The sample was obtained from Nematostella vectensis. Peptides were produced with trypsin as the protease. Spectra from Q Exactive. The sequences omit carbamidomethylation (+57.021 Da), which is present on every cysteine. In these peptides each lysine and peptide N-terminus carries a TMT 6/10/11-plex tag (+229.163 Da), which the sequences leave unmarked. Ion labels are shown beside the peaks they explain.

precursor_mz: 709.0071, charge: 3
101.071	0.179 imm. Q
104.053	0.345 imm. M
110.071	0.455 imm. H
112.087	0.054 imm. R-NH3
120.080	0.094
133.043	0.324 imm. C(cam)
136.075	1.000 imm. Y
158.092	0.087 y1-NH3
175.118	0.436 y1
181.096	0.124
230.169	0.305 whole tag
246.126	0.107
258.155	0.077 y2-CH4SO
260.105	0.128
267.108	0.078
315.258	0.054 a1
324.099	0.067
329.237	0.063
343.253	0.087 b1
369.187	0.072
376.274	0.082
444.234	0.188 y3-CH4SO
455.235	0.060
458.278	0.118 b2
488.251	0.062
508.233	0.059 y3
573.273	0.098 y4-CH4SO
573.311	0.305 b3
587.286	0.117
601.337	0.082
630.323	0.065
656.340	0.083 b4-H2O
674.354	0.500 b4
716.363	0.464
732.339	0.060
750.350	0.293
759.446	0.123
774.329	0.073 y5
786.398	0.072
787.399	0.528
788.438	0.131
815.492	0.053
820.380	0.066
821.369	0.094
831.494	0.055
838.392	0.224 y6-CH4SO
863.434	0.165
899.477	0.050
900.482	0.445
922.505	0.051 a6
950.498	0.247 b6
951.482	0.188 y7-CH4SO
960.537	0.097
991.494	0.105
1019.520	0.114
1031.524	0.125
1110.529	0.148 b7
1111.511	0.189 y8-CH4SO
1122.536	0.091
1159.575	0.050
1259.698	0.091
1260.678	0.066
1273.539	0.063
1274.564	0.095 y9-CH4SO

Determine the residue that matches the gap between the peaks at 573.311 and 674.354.
Observed difference: 101.043. Matching residue: threonine (T). Residue mass: 101.048.

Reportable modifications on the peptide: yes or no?
Yes, this peptide has oxidation on M13.

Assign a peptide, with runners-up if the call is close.
IDDTIYCIQHEWM(ox)R
ID confidence: confident
Could also be: none in contention

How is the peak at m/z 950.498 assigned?
m/z 950.498 is due to b6, that is, the first 6 residues (IDDTIY), charge 1+.